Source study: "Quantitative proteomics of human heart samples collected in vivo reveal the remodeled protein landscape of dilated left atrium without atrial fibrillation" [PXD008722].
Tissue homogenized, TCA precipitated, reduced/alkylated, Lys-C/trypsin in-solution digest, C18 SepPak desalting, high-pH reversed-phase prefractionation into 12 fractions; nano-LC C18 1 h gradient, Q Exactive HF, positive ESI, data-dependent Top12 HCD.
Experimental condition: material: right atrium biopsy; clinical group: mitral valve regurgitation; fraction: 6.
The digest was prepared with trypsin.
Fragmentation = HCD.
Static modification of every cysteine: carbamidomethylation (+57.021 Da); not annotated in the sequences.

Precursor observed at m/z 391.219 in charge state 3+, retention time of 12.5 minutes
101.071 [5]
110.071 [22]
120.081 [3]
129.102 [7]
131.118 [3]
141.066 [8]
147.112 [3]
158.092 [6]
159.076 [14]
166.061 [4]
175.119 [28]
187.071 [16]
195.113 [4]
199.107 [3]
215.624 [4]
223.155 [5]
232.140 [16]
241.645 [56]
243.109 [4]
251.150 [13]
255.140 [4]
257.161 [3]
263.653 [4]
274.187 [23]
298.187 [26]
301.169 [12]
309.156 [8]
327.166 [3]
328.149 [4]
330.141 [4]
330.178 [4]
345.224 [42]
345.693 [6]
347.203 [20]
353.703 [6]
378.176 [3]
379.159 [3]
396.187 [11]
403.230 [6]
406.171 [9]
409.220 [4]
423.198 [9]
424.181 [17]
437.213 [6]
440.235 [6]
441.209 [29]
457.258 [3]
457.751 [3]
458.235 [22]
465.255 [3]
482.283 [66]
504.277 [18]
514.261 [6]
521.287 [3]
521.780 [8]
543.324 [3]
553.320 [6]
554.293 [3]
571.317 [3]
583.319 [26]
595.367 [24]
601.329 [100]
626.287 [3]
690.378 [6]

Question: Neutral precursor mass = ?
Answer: With 1.00728 as the proton mass, (m/z − 1.00728) × 3 = 1170.635 Da.

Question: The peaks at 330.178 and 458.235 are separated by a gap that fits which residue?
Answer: Subtraction gives 128.057, which matches the residue mass of glutamine (Q) (128.059).

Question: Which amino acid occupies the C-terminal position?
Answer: The residue is arginine (R).

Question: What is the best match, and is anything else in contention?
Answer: KSNQIPTEVR
Reliability: firm

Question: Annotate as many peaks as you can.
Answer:
101.071,immonium Q
158.092,y1-NH3
175.119,y1
199.107,b2-NH3
257.161,y2-NH3
274.187,y2
301.169,y5++
328.149,int(PTE)
330.141,int(SNQ)
330.178,b3
403.230,y3
441.209,b4-NH3
458.235,b4
504.277,y4
543.324,a5
554.293,b5-NH3
571.317,b5
583.319,y5-H2O
601.329,y5

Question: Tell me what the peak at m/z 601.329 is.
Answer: m/z: 601.329 | Ion: y5 | Description: the last 5 residues (PTEVR), charge 1+

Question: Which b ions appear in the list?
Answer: b3, b4 and b5.